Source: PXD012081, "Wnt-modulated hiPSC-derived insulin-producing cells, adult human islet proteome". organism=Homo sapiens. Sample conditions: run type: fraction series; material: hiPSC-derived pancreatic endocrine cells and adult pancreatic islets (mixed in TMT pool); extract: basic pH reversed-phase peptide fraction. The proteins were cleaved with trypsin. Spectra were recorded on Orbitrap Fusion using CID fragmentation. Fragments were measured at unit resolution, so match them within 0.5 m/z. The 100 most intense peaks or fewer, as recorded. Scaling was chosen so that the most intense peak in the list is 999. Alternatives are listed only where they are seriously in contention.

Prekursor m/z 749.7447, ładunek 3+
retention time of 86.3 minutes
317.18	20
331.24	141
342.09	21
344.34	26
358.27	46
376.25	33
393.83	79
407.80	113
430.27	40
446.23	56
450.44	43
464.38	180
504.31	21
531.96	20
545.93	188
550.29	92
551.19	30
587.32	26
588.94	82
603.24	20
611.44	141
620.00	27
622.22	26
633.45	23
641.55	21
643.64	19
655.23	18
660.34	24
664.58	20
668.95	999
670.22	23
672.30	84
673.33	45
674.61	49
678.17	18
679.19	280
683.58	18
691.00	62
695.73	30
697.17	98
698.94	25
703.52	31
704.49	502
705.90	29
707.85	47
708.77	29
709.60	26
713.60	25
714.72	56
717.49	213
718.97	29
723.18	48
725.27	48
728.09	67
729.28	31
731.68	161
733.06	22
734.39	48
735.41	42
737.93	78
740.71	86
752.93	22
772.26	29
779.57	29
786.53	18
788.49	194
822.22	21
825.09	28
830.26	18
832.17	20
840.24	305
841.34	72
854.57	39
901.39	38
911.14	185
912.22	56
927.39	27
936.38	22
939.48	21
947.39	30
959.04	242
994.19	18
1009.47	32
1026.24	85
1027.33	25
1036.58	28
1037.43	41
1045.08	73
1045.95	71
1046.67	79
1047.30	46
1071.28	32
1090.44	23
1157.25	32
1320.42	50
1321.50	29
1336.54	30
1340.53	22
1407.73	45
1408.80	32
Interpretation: [+229.1629]-K[+229.1629]QVIYMDAPAPEN[+0.9840]GVR, almost certain
Chemical formula: C94[13C]8H165N23[15N]2O29S
Matched intensity: 60%
Bond coverage: 11 of 15
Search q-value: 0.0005
Observed mass: 2246.212 Da
Peak labels: 331.24 = y(3)+ | 407.80 = b(3)++ | 446.23 = y(4)+ | 464.38 = b(4)++ | 545.93 = b(5)++ | 587.32 = b(1)+ | 611.44 = b(6)++ | 668.95 = b(7)++ | 672.30 = y(6)+ | 673.33 = y(6)+ isotope | 697.17 = b(2)-H2O+ | 704.49 = b(8)++ | 717.49 = y(13)++ | 752.93 = b(9)++ | 788.49 = b(10)++ | 840.24 = y(8)+ | 841.34 = y(8)+ isotope | 901.39 = b(12)++ | 911.14 = y(9)+ | 912.22 = y(9)+ isotope | 927.39 = b(4)+ | 959.04 = b(13)++ | 1026.24 = y(10)+ | 1027.33 = y(10)+ isotope | 1090.44 = b(5)+ | 1157.25 = y(11)+ | 1320.42 = y(12)+ | 1321.50 = y(12)+ isotope | 1336.54 = b(7)+ | 1407.73 = b(8)+ | 1408.80 = b(8)+ isotope